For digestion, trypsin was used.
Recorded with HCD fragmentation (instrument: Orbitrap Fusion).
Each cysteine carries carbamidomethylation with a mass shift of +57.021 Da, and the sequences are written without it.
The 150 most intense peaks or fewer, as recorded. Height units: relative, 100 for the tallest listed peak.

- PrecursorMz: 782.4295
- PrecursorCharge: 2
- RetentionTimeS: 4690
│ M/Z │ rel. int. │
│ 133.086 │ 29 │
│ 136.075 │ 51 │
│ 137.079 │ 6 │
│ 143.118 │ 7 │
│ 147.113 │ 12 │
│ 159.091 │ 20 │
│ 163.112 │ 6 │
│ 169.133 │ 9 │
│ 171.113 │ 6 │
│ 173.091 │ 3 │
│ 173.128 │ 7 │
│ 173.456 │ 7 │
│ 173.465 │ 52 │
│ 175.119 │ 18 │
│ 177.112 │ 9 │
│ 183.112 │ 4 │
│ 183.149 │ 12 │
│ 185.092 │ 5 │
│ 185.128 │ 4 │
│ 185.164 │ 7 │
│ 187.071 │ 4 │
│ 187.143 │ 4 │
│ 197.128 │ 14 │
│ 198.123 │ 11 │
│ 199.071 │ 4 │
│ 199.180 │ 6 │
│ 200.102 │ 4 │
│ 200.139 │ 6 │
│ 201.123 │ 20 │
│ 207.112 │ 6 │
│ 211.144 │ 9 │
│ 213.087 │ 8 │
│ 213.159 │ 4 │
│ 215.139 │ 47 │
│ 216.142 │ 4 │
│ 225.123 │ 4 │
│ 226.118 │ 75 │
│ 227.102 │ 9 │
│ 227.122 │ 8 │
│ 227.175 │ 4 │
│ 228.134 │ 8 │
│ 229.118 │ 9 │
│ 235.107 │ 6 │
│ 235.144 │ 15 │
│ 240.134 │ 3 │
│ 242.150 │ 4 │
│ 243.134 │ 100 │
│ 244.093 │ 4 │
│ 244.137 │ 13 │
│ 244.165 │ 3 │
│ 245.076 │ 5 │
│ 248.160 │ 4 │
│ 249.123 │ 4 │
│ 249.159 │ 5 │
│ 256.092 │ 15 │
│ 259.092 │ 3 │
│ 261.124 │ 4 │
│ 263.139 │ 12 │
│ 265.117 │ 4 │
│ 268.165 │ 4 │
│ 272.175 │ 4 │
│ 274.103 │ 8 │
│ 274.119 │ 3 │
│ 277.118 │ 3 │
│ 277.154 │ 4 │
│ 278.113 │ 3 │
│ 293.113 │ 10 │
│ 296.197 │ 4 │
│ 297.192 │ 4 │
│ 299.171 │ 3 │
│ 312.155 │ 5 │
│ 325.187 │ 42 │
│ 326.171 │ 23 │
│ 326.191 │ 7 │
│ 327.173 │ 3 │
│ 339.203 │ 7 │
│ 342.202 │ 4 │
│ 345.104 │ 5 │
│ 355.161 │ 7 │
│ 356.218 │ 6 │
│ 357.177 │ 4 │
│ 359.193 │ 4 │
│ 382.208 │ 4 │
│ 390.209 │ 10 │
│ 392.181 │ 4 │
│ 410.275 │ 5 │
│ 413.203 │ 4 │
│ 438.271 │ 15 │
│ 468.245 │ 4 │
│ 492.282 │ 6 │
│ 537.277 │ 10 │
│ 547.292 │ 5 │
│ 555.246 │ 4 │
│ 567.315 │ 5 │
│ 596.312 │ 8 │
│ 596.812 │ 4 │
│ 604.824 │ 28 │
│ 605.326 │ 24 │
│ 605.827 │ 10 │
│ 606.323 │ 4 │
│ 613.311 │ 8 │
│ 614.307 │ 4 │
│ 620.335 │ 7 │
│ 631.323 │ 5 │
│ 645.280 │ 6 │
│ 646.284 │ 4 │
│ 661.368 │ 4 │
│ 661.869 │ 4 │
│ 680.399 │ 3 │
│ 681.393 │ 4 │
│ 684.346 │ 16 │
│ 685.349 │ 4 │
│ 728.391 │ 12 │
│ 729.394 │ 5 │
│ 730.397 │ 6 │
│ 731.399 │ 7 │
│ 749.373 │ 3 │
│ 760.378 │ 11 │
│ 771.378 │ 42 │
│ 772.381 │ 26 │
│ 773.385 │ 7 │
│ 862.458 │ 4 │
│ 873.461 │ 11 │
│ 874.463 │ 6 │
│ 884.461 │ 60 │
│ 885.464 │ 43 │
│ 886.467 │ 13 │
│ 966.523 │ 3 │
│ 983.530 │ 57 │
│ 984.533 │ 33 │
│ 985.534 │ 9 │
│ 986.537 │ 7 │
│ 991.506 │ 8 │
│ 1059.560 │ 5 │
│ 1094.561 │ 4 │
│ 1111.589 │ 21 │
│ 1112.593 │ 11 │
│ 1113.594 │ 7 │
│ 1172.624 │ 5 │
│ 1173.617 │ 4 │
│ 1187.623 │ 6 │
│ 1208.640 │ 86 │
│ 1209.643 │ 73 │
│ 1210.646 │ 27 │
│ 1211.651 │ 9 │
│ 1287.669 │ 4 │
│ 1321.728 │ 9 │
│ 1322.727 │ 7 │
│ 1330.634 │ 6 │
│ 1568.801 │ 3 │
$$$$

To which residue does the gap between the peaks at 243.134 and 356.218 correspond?
The gap comes to 113.084. The residue that fits is leucine or isoleucine (L/I), residue mass 113.084.

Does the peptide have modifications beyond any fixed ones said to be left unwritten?
No reportable modification.

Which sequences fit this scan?
IELPQVLSFFGGTR 99%

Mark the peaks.
243.134: b2+
1208.640: y11+
1209.643: y11+ iso1
884.461: y8+
983.530: y9+
215.139: a2+
885.464: y8+ iso1
771.378: y7+
325.187: internal PQV
984.533: y9+ iso1
604.824: y11++
1210.646: y11+ iso2
772.381: y7+ iso1
605.326: y11++ iso1
1111.589: y10+
175.119: y1+
684.346: y6+
438.271: internal LPQV
886.467: y8+ iso2
244.137: b2+ iso1
1112.593: y10+ iso1
605.827: y11++ iso2
390.209: y4+
537.277: y5+
1211.651: y11+ iso3
985.534: y9+ iso2
1321.728: y12+
596.312: y11-NH3++
1322.727: y12+ iso1
326.191: internal PQV iso1
339.203: internal LPQ
986.537: y9+ iso3
1113.594: y10+ iso2
773.385: y7+ iso2
356.218: b3+
547.292: y10-H2O++
216.142: a2+ iso1
685.349: y6+ iso1
596.812: y11-NH3++ iso1
225.123: b2-H2O+
1094.561: y10-NH3+
661.869: y12++ iso1
468.245: internal ELPQ
661.368: y12++
680.399: b6+